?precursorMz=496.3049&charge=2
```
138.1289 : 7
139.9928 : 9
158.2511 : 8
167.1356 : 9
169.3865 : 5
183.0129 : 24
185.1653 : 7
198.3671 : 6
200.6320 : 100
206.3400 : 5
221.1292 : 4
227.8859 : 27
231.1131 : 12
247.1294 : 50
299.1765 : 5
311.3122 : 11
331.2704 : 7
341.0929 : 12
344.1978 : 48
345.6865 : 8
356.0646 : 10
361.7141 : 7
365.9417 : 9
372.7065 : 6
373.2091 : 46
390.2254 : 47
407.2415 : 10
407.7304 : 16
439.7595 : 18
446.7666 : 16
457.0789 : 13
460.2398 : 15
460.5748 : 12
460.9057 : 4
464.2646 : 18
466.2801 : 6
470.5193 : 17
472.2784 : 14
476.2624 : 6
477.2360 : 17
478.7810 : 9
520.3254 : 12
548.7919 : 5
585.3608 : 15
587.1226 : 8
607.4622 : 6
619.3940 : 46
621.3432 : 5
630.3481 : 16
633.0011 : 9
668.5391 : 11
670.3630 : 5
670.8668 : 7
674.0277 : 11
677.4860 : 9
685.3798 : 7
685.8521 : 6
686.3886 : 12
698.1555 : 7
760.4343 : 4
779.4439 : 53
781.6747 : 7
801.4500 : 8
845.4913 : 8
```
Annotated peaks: 779.4439 = y7, 390.2254 = y7^2, 373.2091 = y3, 619.3940 = b6, 439.7595 = y8^2, 585.3608 = y5, 472.2784 = y4, 520.3254 = b5, 407.2415 = b4, 845.4913 = b8, 185.1653 = a2, 361.7141 = y6^2
Sequence: IVGHLVPEK
Probability: 0.90
Error: +9.1 ppm
Matched intensity: 30%
Cleavages seen: 7 of 8
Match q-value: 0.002
Measured neutral mass: 990.595 Da
Specificity: one end was not made by the enzyme
Order not shown by the fragments: P7-E8

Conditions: This one is from Bombyx mori. Proteolytic enzyme: trypsin. For these measurements the instrument was LTQ Orbitrap.